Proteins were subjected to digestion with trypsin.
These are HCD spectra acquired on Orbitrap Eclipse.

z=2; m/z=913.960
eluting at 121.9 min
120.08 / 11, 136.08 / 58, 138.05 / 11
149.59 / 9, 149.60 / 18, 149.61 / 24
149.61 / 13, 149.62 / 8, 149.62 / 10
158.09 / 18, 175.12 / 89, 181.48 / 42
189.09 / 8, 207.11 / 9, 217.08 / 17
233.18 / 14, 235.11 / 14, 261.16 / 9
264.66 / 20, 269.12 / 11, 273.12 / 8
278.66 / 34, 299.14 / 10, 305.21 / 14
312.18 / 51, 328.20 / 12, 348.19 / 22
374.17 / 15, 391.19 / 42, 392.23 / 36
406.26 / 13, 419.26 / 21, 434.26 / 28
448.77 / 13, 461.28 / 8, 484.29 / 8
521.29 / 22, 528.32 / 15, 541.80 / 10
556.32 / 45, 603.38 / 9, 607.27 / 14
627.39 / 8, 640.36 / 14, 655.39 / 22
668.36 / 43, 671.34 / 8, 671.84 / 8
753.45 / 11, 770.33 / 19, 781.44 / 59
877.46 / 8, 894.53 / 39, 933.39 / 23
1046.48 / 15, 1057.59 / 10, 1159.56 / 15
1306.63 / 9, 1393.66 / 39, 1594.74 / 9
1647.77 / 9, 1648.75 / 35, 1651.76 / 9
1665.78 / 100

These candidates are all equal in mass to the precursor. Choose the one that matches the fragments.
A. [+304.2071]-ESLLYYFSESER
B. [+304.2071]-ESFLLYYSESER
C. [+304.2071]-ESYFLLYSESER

It's B: [+304.2071]-ESFLLYYSESER.

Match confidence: 99%
Explained peaks: 175.12 = y1 | 781.44 = b4 | 136.08 = imm Y | 668.36 = b3 | 391.19 = y3 | 1393.66 = y11 | 894.53 = b5 | 434.26 = b1 | 933.39 = y7 | 348.19 = SFL internal | 521.29 = b2 | 770.33 = y6 | 158.09 = y1-17 | 217.08 = SE internal | 1046.48 = y8 | 1159.56 = y9 | 374.17 = y3-17 | 235.11 = SF internal | 607.27 = y5 | 640.36 = a3 | 305.21 = intact tag | 406.26 = a1 | 753.45 = a4 | 120.08 = imm F | 1057.59 = b6 | 261.16 = FL internal | 1306.63 = y10 | 207.11 = SF-28 internal | 461.28 = SFLL internal | 189.09 = SE-28 internal